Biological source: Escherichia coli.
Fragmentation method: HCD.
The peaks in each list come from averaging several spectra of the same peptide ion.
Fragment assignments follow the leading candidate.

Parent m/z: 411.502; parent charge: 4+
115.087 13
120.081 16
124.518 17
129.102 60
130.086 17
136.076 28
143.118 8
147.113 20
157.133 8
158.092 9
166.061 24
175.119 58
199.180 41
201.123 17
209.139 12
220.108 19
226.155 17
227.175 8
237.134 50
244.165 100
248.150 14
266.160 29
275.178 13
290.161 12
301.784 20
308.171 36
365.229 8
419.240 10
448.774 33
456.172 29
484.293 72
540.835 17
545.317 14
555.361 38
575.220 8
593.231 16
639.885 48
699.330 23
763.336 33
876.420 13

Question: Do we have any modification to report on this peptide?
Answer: No modifications to list.

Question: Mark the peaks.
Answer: y1+ +R (175.119) | y5+ (555.361) | y8++ +ANR (448.774) | y9++ +A (484.293) | y10++ +L (540.835) | y12++ +PT (639.885) | b2+ +VH (237.134) | b3+ +K (365.229) | y1-NH3+ (158.092) | b5-H2O+ (545.317) | a2+ (209.139)

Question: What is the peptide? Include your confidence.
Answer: VHKPTLAANRPAIVR 0.99

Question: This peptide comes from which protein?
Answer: Phosphoenolpyruvate synthase (ppsA, P23538), residues 243 to 257.

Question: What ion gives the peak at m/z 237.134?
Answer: m/z 237.134 is identified as b2+, representing the first 2 residues (VH), charge 1+.

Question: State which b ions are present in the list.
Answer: b2 and b3.

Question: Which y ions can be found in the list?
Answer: y1, y5, y8, y9, y10 and y12.